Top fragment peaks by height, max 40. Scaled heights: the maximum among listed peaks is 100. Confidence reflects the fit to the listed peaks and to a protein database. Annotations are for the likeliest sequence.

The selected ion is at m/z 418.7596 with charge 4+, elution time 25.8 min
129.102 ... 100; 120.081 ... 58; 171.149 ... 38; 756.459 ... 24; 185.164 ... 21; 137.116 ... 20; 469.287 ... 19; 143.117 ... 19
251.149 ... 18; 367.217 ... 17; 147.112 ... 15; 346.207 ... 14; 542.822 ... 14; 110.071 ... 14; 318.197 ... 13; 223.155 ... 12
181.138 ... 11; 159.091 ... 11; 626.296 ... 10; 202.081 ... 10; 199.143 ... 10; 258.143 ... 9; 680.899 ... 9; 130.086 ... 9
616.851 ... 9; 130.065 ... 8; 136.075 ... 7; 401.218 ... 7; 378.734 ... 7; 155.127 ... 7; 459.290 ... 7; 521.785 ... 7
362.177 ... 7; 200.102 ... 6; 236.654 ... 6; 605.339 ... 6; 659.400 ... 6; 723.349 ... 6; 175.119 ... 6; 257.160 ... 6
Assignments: 120.081 immonium F, 129.102 y1-18, 130.086 y1-17, 147.112 y1, 171.149 a2, 199.143 b2, 257.160 y2-18, 258.143 y2-17, 346.207 y3, 378.734 y7^2+, 459.290 y4, 616.851 y11^2+, 659.400 y6, 680.899 y12^2+, 756.459 y7
Putative IDs:
- VVIKSNFKPSLLAQK (very high)
Modified residues: none
Matched intensity: 53%
Backbone bonds with an ion: 8 of 14
Taxon: Homo sapiens
Measured neutral mass: 1671.009 Da

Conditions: Sample origin: Homo sapiens. The study asks whether the androgen dihydrotestosterone changes the proteome of primary human proximal tubular epithelial cells, compared with estradiol and control treatment. Proteomes were quantified with a spike-in SILAC standard in 4 independent experiments, and each sample was fractionated before LC-MS. Experimental condition: material: primary proximal tubular epithelial cells; method: SILAC spike-in (heavy reference), Q Exactive. Spectra were acquired by HCD fragmentation.